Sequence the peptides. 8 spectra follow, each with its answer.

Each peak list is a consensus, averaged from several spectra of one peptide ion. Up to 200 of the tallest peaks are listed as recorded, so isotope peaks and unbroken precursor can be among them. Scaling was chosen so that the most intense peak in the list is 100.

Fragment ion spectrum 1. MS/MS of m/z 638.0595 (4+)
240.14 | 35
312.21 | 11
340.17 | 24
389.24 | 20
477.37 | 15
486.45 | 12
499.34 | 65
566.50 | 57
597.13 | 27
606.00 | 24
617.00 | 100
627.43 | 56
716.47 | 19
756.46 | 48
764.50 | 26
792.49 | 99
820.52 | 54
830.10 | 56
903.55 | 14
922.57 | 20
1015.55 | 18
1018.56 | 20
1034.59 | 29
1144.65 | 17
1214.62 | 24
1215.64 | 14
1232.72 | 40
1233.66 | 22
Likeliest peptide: RQHGAGGQPELTPEEAAEQAAVM[+15.9949]R, highly likely, 90%
Molecular formula: C104H169N35O38S
Stretches of unproven order: R1-G4, A5-Q8, P9-E10, P13-A16, E18-R24
Annotation:
- b12++, 617.00
- b8, 792.49
- b11++, 566.50
- b16++, 830.10
- y7, 820.52
- b12, 1232.72
- b4++, 240.14
- a8, 764.50
- b12-H2O, 1214.62
- b12 13C, 1233.66
- b10, 1018.56
- b12-H2O 13C, 1215.64

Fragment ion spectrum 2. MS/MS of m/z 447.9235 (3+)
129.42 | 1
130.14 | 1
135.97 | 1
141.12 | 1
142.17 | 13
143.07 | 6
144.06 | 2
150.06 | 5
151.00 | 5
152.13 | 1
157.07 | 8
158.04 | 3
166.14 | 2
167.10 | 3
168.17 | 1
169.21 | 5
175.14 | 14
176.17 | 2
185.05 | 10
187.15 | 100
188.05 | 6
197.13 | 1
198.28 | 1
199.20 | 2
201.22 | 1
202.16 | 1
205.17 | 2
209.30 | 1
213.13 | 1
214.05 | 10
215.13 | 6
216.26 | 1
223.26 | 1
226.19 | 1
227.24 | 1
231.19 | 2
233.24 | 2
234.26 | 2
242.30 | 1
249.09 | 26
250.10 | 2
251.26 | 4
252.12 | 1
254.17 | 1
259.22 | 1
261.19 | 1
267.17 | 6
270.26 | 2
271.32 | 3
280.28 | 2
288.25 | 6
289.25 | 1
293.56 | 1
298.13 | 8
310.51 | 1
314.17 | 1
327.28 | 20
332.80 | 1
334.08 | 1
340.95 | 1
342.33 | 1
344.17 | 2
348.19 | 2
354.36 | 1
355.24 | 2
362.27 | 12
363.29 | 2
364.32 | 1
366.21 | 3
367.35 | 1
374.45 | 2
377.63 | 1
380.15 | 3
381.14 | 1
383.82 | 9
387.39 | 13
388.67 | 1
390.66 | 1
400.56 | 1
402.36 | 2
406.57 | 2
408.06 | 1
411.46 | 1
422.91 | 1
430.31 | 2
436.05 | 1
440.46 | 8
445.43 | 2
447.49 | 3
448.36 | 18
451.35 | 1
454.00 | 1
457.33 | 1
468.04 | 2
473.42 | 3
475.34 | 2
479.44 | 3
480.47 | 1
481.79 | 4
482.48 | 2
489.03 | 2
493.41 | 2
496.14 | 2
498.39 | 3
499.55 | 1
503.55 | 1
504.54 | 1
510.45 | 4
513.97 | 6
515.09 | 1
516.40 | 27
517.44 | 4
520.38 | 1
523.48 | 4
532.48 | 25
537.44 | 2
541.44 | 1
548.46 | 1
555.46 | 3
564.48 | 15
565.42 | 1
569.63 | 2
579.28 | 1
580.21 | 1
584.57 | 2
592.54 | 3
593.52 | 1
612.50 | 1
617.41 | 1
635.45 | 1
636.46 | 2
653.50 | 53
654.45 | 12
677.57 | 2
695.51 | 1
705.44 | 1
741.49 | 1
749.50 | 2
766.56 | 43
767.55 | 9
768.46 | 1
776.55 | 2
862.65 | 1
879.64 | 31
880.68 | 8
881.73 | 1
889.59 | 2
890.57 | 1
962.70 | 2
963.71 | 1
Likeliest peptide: TITM[+15.9949]ILHEVLR, almost certain, 99%
Molecular formula: C59H104N16O17S
Stretches of unproven order: T1-I2, V9-L10
Annotation:
- a2, 187.15
- y5, 653.50
- y6, 766.56
- y7, 879.64
- y4, 516.40
- y5++, 327.28
- y9++, 564.48
- y1, 175.14
- y3, 387.39
- y5 13C, 654.45
- y6 13C, 767.55
- y6++, 383.82
- y7 13C, 880.68
- y7++, 440.46
- y8++, 513.97
- y4 13C, 517.44
- y4-H2O, 498.39
- y5-NH3, 636.46
- b10++, 584.57
- y4-H2O 13C, 499.55

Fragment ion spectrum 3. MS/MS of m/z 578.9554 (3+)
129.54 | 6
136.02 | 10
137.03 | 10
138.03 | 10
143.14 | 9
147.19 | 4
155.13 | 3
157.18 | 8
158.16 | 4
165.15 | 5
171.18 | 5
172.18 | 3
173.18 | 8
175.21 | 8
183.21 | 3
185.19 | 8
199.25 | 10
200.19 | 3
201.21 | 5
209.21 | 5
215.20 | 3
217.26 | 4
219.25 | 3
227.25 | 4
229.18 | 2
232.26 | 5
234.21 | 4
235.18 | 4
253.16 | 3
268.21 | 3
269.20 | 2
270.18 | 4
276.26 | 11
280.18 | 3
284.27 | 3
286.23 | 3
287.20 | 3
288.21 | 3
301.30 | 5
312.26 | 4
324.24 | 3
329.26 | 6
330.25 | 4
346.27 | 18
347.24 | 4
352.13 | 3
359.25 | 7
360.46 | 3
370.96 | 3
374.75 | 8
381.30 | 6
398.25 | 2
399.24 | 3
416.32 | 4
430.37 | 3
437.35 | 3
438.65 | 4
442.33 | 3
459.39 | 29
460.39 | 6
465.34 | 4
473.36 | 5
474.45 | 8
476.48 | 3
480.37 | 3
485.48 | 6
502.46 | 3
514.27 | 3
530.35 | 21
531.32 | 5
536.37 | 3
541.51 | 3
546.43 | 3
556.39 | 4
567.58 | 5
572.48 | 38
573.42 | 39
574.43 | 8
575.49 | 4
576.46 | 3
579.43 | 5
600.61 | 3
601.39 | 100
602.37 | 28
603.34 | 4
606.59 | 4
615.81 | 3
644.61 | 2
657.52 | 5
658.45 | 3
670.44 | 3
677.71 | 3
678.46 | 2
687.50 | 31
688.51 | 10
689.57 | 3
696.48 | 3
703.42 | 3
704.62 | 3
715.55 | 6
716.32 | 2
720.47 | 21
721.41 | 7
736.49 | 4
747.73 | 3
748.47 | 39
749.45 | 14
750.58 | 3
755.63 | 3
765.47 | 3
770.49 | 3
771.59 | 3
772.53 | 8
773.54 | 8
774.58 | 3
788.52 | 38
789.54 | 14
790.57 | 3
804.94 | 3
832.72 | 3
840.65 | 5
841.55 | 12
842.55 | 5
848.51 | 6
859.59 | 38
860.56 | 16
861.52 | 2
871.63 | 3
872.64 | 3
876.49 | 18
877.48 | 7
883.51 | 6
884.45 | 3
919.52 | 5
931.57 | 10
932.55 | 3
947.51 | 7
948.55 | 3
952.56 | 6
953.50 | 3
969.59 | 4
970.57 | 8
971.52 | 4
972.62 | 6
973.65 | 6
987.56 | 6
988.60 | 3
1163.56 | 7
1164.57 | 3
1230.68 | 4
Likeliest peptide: RSDGGGAFQATDLLNGR, almost certain, 99%
Molecular formula: C71H115N25O26
Stretches of unproven order: R1-D3
Annotation:
- b7, 601.39
- b8, 748.47
- y5, 572.48
- y7, 788.52
- y8, 859.59
- y6, 687.50
- y4, 459.39
- b7 13C, 602.37
- a8, 720.47
- b6, 530.35
- y3, 346.27
- b9, 876.49
- y8 13C, 860.56
- b8 13C, 749.45
- y7 13C, 789.54
- y8-H2O, 841.55
- y6 13C, 688.51
- b10++, 474.45
- b8++, 374.75
- y1-H2O, 157.18
- y1, 175.21
- b12, 1163.56
- b9 13C, 877.48
- b3, 359.25
- b10, 947.51
- y9, 987.56
- y4 13C, 460.39
- b5, 473.36
- y2, 232.26
- b6 13C, 531.32
- b4, 416.32
- b12 13C, 1164.57
- b10 13C, 948.55
- y9 13C, 988.60

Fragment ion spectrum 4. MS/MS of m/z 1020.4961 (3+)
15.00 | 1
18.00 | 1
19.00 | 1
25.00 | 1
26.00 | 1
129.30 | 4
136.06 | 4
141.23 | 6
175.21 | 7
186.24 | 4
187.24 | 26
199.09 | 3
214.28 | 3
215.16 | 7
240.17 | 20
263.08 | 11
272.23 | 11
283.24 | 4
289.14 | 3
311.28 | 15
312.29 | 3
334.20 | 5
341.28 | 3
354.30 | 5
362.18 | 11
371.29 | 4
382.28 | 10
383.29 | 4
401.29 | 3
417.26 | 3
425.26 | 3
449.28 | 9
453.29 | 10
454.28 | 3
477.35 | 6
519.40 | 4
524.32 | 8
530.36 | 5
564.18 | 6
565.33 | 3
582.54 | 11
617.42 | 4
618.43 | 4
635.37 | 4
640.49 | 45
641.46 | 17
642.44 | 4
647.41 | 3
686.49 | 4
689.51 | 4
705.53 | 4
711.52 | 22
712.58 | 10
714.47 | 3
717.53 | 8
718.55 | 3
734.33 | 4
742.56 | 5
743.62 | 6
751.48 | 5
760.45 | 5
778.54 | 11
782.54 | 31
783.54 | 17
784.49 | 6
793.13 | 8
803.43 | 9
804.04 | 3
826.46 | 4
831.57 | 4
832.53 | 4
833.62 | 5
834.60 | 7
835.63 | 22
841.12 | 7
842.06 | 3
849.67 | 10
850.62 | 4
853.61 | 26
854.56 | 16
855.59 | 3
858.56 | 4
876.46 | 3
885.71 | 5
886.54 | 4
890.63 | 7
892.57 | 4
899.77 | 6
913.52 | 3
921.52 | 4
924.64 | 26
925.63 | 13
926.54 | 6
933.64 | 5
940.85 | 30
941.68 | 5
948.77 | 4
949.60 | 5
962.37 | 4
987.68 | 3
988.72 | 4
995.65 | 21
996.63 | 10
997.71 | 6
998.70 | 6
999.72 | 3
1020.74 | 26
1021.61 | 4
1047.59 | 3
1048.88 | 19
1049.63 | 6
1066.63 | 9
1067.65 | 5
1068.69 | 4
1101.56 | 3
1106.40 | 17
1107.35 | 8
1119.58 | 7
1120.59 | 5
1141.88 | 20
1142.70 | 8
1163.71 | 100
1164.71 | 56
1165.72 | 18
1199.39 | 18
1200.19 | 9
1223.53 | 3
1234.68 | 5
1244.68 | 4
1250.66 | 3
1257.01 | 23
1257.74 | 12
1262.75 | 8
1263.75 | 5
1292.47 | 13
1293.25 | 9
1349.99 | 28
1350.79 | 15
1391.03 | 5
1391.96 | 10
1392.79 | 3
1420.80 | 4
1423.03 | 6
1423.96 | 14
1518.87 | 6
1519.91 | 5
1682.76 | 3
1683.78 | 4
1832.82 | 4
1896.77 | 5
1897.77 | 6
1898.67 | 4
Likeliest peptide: TIM[+15.9949]DADDADTDTRFGGVVPAAAAAAPTAVPR, almost certain, 99%
Molecular formula: C129H207N37O47S
Stretches of unproven order: T1-I2, T10-D11, T12-V17, P26-A28
Annotation:
- y13, 1163.71
- y13 13C, 1164.71
- y6, 640.49
- y8, 782.54
- y20++, 940.85
- y28++, 1349.99
- y9, 853.61
- y10, 924.64
- a2, 187.24
- y26++, 1257.01
- y7, 711.52
- y9-H2O, 835.63
- y11, 995.65
- y24++, 1141.88
- y22++, 1048.88
- y25++, 1199.39
- y6 13C, 641.46
- y23++, 1106.40
- y8 13C, 783.54
- y9 13C, 854.56
- y27++, 1292.47
- y10 13C, 925.63
- y2, 272.23
- y13++, 582.54
- b3, 362.18
- y11 13C, 996.63
- y7 13C, 712.58
- y12, 1066.63
- a4, 449.28
- y14, 1262.75
- b2, 215.16
- y1, 175.21
- b4, 477.35
- a3, 334.20
- y14 13C, 1263.75
- b7-H2O, 760.45
- b5-H2O, 530.36
- y12 13C, 1067.65
- y3-NH3, 354.30
- y3, 371.29
- y3++, 186.24
- a6, 635.37

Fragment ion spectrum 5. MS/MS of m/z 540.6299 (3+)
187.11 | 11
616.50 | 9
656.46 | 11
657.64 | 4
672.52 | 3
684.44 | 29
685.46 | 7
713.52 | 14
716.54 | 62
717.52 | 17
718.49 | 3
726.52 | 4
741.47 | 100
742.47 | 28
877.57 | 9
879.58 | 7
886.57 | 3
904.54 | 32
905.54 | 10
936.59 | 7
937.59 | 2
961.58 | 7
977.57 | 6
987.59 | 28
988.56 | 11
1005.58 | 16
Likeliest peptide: RLVGEEGYTVLDIR, highly likely, 90%
Molecular formula: C71H118N20O23
Stretches of unproven order: R1-E6, V10-R14
Annotation:
- b7, 741.47
- y6, 716.54
- b8, 904.54
- b6, 684.44
- b7 13C, 742.47
- b9-H2O, 987.59
- y6 13C, 717.52
- b9, 1005.58
- a6, 656.46
- b9-H2O 13C, 988.56
- b8 13C, 905.54
- b6 13C, 685.46
- y8, 936.59
- y7, 879.58
- a9, 977.57
- b8-H2O, 886.57
- y8 13C, 937.59

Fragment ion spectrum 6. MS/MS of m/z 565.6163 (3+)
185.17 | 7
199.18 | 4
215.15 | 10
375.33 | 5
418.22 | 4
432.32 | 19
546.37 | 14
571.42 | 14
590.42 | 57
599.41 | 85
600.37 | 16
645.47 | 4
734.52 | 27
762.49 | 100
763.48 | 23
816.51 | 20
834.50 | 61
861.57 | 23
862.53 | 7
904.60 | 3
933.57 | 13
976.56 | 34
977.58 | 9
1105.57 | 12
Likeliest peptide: RVDEVYVDETGGSLR, almost certain, 99%
Molecular formula: C71H115N21O27
Stretches of unproven order: R1-V5, T10-G11, S13-R15
Annotation:
- b6, 762.49
- b5, 599.41
- y8, 834.50
- y6, 590.42
- b8, 976.56
- a6, 734.52
- b7, 861.57
- b6 13C, 763.48
- y8-H2O, 816.51
- y4, 432.32
- b5 13C, 600.37
- a5, 571.42
- y9, 933.57
- b9, 1105.57
- b8 13C, 977.58
- b7 13C, 862.53
- y3, 375.33

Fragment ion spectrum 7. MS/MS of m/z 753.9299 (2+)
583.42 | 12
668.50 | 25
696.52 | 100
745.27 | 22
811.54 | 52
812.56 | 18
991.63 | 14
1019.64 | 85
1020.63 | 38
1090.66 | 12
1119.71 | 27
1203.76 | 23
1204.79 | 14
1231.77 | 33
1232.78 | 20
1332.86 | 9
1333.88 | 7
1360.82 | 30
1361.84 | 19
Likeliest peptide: RVPETLPPEVLEK, highly likely, 90%
Molecular formula: C68H115N17O21
Stretches of unproven order: R1-T5, P7-E9, V10-L11
Annotation:
- b6, 696.52
- b9, 1019.64
- y7, 811.54
- b9 13C, 1020.63
- b11, 1231.77
- b12, 1360.82
- a6, 668.50
- a11, 1203.76
- precursor-H2O++, 745.27
- b11 13C, 1232.78
- b12 13C, 1361.84
- y7 13C, 812.56
- a9, 991.63
- a10, 1090.66
- b5, 583.42
- y12-H2O or a12, 1332.86

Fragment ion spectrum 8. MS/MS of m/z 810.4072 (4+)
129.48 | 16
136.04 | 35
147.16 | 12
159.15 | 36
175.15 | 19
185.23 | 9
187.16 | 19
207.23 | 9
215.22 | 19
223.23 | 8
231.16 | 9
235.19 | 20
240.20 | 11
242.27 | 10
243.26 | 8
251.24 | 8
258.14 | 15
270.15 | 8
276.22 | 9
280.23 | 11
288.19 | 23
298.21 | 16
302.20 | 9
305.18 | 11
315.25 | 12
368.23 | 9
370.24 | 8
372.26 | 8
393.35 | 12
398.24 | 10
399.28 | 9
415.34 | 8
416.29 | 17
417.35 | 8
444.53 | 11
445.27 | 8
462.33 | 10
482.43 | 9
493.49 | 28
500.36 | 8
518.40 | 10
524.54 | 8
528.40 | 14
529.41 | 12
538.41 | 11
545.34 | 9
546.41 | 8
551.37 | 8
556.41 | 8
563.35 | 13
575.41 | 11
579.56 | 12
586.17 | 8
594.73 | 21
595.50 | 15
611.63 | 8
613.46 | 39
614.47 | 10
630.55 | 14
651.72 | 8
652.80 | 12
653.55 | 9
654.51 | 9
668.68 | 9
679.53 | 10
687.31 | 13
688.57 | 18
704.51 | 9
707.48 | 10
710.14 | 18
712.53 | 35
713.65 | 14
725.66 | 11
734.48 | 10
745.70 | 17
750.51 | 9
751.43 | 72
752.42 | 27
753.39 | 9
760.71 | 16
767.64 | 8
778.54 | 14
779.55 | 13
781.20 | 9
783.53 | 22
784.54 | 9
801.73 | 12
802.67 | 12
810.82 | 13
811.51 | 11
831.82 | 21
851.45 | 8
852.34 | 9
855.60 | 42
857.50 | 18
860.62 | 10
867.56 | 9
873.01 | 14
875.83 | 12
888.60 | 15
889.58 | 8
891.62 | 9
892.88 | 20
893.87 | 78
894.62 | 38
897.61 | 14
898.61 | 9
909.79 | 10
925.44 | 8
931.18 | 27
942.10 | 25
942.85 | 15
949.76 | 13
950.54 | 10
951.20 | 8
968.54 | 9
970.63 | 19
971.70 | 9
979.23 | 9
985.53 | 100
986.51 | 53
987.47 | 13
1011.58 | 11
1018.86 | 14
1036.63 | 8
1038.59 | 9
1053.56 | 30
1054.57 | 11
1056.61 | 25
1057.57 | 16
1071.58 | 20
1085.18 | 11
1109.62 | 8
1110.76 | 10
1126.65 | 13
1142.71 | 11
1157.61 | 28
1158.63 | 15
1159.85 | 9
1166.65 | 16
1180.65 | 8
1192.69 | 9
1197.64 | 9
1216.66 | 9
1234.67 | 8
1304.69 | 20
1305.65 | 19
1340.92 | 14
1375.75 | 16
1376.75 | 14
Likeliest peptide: TGEQFLAGVYHHLPSILAFTAPHPNSYDR, almost certain, 99%
Molecular formula: C149H216N40O42
Stretches of unproven order: T1-G2, L6-H11, H12-L13, P14-S15, P22-H23, P24-D28
Annotation:
- y8, 985.53
- y16++, 893.87
- y6, 751.43
- y8 13C, 986.51
- b2, 159.15
- immonium Y, 136.04
- y10, 1157.61
- y6 13C, 752.42
- y9, 1056.61
- b3, 288.19
- y11, 1304.69
- y11 13C, 1305.65
- y1, 175.15
- b4, 416.29
- y12, 1375.75
- y9 13C, 1057.57
- y10 13C, 1158.63
- y18++, 1018.86
- y12 13C, 1376.75
- b5, 563.35
- y14++, 801.73
- b4-H2O, 398.24
- b5-H2O, 545.34
- b3-H2O, 270.15

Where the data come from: This sample is of Zea mays origin. Spectra were acquired by HCD fragmentation. Fragment masses are of low resolution, good to about 0.5 m/z.